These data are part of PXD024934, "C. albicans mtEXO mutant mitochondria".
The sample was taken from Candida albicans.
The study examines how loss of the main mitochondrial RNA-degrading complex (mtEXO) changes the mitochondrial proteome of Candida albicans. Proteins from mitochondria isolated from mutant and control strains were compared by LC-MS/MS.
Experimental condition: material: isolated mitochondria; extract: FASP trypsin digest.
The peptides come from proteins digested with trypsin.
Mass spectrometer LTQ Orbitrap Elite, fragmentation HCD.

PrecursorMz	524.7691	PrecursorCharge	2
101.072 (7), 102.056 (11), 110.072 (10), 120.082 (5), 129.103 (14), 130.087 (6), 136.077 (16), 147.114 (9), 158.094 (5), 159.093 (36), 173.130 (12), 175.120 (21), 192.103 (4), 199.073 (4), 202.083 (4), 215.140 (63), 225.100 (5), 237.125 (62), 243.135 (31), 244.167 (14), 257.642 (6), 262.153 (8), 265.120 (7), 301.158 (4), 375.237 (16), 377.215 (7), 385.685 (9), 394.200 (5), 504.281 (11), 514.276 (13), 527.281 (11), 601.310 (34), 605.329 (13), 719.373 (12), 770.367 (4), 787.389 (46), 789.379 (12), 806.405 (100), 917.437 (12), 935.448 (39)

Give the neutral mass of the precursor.
1047.524 Da [(m/z − 1.00728) × 2].

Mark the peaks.
102.056 is E immonium | 158.094 is y1-NH3 | 175.120 is y1 | 202.083 is internal SN | 215.140 is a2 | 243.135 is b2 | 262.153 is y2 | 375.237 is y3 | 504.281 is y4 | 605.329 is y5 | 719.373 is y6 | 770.367 is b7-NH3 | 787.389 is b7 | 789.379 is y7-NH3 | 806.405 is y7 | 917.437 is y8-H2O | 935.448 is y8

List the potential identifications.
IESNTELSR
Probability correct: 0.99

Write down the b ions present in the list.
b2 and b7.